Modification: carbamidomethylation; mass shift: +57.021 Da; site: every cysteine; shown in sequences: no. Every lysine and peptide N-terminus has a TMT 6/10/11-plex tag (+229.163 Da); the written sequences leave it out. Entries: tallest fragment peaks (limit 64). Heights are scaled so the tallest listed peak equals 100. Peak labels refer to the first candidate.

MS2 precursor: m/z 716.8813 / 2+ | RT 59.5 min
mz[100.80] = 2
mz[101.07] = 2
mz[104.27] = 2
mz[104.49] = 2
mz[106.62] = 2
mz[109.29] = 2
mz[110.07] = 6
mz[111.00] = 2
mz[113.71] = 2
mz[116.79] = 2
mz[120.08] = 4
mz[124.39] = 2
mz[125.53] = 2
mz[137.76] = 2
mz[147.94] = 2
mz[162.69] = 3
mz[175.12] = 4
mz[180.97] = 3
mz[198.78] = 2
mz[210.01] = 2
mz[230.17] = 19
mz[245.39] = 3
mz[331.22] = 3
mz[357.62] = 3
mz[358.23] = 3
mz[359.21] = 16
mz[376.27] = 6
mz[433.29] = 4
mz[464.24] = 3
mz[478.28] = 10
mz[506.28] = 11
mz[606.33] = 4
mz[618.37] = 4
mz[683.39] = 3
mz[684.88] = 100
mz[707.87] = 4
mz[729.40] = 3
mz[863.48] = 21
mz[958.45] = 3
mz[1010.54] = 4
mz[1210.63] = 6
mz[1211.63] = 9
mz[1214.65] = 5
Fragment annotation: y1 +K 376.27, y2 +G 433.29, y4 +YS 683.39, y6^2+ +PM[+15.9949] 464.24, b1 +E 359.21, b2 +F 506.28, y6-64 863.48, y7-64 1010.54, a1 331.22, a2 478.28, parent-64^2+ 684.88, parent-18^2+ 707.87, immonium F 120.08, cleaved tag 230.17
Best candidate: EFPM[+15.9949]YSGK (98%)
Mods: oxidation on M4
Molecular formula: C60[13C]8H103N11[15N]2O18S
Cleavages seen: 5 of 7
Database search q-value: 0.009
Protein match: All-trans-retinol 13,14-reductase (RETSAT, A0ABI7W0M5)
Location: 169-176
Neutral mass: 1431.748 Da
Order taken from the database: P3-M4, Y5-S6

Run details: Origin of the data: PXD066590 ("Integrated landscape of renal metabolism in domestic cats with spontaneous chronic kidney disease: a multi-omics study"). Sample origin: Felis catus. Experimental condition: material: kidney cortex. The peptides come from proteins digested with trypsin. The spectra were recorded on Orbitrap Fusion Lumos.